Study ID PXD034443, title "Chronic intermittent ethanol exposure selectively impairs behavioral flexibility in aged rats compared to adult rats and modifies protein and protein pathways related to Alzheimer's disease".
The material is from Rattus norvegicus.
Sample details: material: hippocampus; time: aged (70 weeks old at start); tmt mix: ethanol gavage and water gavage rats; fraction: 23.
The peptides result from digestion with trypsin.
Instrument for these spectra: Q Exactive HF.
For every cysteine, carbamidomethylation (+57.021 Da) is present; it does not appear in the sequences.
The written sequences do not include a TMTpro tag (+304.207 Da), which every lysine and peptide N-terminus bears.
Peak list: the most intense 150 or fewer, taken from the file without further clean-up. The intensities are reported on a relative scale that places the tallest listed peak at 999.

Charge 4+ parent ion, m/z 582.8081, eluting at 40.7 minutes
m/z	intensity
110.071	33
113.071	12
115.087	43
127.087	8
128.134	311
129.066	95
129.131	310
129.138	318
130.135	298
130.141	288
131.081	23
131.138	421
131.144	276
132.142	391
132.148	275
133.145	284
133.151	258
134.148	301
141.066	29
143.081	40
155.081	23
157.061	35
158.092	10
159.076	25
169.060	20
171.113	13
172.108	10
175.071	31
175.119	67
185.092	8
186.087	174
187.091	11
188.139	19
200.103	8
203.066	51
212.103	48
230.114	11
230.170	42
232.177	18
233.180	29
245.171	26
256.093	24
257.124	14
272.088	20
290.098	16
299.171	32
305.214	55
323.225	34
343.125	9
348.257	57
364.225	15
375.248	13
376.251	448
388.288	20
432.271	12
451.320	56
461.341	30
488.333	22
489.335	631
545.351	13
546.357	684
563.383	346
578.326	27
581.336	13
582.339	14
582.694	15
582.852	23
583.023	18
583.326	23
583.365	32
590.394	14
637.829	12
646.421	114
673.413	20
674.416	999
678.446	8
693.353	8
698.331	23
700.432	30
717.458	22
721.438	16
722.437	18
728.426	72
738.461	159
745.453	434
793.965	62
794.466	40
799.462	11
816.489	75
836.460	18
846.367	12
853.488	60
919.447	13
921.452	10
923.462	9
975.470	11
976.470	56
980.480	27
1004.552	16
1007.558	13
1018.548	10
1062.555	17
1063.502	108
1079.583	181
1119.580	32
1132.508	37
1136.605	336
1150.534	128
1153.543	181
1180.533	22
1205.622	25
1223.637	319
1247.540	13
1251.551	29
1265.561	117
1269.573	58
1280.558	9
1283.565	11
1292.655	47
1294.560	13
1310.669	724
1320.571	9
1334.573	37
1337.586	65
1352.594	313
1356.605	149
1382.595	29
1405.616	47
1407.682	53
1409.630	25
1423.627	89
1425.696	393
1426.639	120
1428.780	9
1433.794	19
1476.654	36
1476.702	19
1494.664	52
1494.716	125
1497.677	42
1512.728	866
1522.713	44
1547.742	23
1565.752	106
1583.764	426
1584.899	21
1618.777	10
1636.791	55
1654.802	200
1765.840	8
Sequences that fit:
- ALGQAASDSSGPEDMKR (confidence 99%)
Mods: only the fixed ones | Elemental formula: C84[13C]14H164N24[15N]4O34S | Calculated mass: 2327.2037 Da | Explained intensity: 79% | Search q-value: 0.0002 | Measured neutral mass: 2327.203 Da | Residues whose order the peaks leave open: P12-E13, M15-K16
Fragment ions:
mz,ion
674.42,b4
1512.73,y11
1310.67,y9
546.36,b3
489.34,b2
376.25,b1
745.45,b5
1583.76,y12
131.14,reporter
1425.70,y10
132.14,reporter
1136.61,y7
1223.64,y8
129.14,reporter
128.13,reporter
129.13,reporter
134.15,reporter
130.14,reporter
130.14,reporter
133.15,reporter
131.14,reporter
132.15,reporter
133.15,reporter
1654.80,y13
1079.58,y6
186.09,int GQ
738.46,y3
1494.72,y11-H2O
646.42,a4
1565.75,y12-H2O
816.49,b6
728.43,b5-NH3
175.12,y1
853.49,y4
348.26,a1
1636.79,y13-H2O
305.21,whole tag
1407.68,y10-H2O
203.07,int SD
212.10,int AAS-H2O
1292.66,y9-H2O
115.09,int AA-CO
143.08,int AA
157.06,int SS-H2O
299.17,int LGQ
1119.58,y7-NH3
175.07,int SS
461.34,a2
141.07,int AS-H2O
159.08,int AS
1205.62,y8-H2O
131.08,int AS-CO
155.08,int GP
717.46,a5
272.09,int SDS-H2O
836.46,y4-NH3
1062.56,y6-NH3
290.10,int SDS
721.44,y3-NH3
590.39,y2-NH3
257.12,int GQA
171.11,int LG
187.09,int GQ isotope
230.11,int AAS
799.46,b6-NH3
158.09,y1-NH3
172.11,int QA-CO
1018.55,b8
127.09,int GP-CO
200.10,int QA
1765.84,y14-NH3